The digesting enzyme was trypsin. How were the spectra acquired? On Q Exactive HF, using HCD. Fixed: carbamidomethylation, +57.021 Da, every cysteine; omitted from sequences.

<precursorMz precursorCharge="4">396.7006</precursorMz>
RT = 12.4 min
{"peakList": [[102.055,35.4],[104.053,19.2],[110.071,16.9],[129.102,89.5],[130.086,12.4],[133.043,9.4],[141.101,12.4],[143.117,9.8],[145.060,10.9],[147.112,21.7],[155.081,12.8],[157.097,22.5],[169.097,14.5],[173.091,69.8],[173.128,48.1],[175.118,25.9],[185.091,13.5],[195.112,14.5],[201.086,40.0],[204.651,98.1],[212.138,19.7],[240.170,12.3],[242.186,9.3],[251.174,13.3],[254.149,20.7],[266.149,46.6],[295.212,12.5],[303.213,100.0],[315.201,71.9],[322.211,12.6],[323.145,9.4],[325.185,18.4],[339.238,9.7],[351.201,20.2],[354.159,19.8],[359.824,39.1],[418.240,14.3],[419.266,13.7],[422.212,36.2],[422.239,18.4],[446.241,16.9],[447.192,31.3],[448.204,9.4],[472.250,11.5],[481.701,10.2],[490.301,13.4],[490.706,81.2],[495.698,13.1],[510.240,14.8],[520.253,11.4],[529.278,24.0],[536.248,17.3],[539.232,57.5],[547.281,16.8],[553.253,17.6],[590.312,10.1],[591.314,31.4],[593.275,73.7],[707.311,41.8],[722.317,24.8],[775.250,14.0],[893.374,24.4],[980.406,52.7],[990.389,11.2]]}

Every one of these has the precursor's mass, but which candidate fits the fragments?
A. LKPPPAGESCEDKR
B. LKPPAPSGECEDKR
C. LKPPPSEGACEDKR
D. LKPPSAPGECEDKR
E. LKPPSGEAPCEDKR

Selected: B, LKPPAPSGECEDKR. How many b and y ions match? 11 for A, 15 for B, 9 for C, 11 for D and 9 for E.

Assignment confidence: very high, 99%
Marked peaks: 303.213 is y2+, 490.706 is y8++, 539.232 is y9++, 980.406 is y8+, 266.149 is internal PPA, 707.311 is y5+, 359.824 is y9+++, 102.055 is imm(E), 447.192 is y7++, 175.118 is y1+, 893.374 is y7+, 354.159 is y5++, 547.281 is y4+, 418.240 is y3+, 419.266 is b4-NH3+, 490.301 is b5-NH3+, 322.211 is b3-NH3+, 481.701 is y8-H2O++, 339.238 is b3+, 133.043 is imm(C(cam)), 448.204 is y12+++, 242.186 is b2+